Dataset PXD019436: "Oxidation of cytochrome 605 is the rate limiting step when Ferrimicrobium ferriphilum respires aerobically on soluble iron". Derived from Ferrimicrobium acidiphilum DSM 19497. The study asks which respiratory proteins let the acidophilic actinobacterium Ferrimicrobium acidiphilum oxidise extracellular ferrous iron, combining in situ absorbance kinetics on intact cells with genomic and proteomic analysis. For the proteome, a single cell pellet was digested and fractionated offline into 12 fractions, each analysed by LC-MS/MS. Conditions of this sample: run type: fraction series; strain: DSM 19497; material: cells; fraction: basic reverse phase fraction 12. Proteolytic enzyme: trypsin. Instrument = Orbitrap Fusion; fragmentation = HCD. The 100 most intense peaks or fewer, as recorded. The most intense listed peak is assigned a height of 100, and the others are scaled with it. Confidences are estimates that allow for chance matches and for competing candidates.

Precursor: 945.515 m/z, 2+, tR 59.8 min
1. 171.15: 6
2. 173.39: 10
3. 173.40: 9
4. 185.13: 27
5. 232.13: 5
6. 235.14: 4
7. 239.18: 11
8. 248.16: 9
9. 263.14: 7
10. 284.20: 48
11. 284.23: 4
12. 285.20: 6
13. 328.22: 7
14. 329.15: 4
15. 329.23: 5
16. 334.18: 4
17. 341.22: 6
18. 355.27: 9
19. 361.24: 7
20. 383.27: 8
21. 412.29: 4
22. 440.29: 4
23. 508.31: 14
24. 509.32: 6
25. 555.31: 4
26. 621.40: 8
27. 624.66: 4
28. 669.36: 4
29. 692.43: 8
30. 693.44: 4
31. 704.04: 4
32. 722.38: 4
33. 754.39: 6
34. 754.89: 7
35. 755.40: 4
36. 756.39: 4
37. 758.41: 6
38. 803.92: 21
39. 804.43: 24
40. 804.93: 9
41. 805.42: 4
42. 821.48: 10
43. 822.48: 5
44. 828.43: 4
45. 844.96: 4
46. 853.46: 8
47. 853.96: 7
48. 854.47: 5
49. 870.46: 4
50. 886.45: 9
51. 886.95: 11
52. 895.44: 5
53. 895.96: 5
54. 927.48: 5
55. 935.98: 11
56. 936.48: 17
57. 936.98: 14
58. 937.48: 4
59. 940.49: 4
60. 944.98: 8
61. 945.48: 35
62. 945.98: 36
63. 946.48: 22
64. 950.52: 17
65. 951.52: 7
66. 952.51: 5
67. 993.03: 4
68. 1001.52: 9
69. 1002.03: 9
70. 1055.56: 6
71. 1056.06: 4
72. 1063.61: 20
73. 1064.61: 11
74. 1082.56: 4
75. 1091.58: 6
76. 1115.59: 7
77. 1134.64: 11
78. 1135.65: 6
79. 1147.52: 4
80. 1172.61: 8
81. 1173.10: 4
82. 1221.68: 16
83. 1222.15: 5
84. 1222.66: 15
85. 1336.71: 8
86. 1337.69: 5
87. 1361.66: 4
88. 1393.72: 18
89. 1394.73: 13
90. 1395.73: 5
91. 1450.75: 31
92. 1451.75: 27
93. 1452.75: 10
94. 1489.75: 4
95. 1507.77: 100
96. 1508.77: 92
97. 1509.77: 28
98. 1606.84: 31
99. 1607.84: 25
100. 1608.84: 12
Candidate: IAVVGGGDSALEEALFLTK - 0.99
Modifications: none
Calculated mass: 1889.0146 Da
Intensity explained: 65%
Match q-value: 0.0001
Source protein: Thioredoxin reductase (trxB, A0A0D8FW26)
Protein positions: 158-176
Precursor neutral mass: 1889.015 Da
Residues the ladder does not order: I1-A2, T18-K19
Peaks accounted for: 1507.77 y15; 1508.77 y15 M+1; 284.20 b3; 1606.84 y16; 1450.75 y14; 1509.77 y15 M+2; 185.13 b2; 1451.75 y14 M+1; 1607.84 y16 M+1; 804.43 y16 2+ M+1; 803.92 y16 2+; 1063.61 y9; 1393.72 y13; 950.52 y8; 1221.68 y11; 508.31 y4; 1394.73 y13 M+1; 1608.84 y16 M+2; 1064.61 y9 M+1; 1134.64 y10; 1452.75 y14 M+2; 821.48 y7; 804.93 y16 2+ M+2; 248.16 y2; 355.27 a4; 1336.71 y12; 692.43 y6; 621.40 y5; 383.27 b4; 853.46 y17 2+; 951.52 y8 M+1; 853.96 y17 2+ M+1; 754.89 y15 2+ M+1; 361.24 y3; 285.20 b3 M+1; 754.39 y15 2+; 509.32 y4 M+1; 1135.65 y10 M+1; 822.48 y7 M+1; 1395.73 y13 M+2; 669.36 b8; 1489.75 y15-H2O; 440.29 b5; 412.29 a5; 756.39 b9; 755.40 y15 2+ M+2